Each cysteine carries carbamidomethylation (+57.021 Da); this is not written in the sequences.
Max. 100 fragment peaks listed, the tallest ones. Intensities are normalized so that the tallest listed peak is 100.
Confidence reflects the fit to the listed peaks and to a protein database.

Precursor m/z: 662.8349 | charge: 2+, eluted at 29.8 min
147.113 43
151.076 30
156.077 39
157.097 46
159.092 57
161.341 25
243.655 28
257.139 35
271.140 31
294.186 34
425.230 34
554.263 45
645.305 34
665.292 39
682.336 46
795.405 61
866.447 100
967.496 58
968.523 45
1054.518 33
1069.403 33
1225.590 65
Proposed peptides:
  VGNSTAIQEMFK (almost certain)
Calculated monoisotopic mass: 1323.6493 Da
Precursor error: +4.5 ppm
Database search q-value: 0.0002
Specificity: one end was not made by the enzyme
Order not fixed by the main ion series: none
Fragment ions: 147.11 = y1, 294.19 = y2, 425.23 = y3, 554.26 = y4, 682.34 = y5, 795.41 = y6, 866.45 = y7, 967.50 = y8, 1054.52 = y9, 1225.59 = y11, 157.10 = b2, 271.14 = b3, 665.29 = y5-NH3

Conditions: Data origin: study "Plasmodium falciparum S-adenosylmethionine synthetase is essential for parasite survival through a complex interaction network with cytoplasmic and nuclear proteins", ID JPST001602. The sample: organism: Plasmodium falciparum; strain: NF54; extract: streptavidin pull-down of biotinylated proteins; method: nanoLC-MS/MS Orbitrap Exploris 480 DDA positive mode. Proteolysis was carried out with trypsin. The experiment used HCD for fragmentation.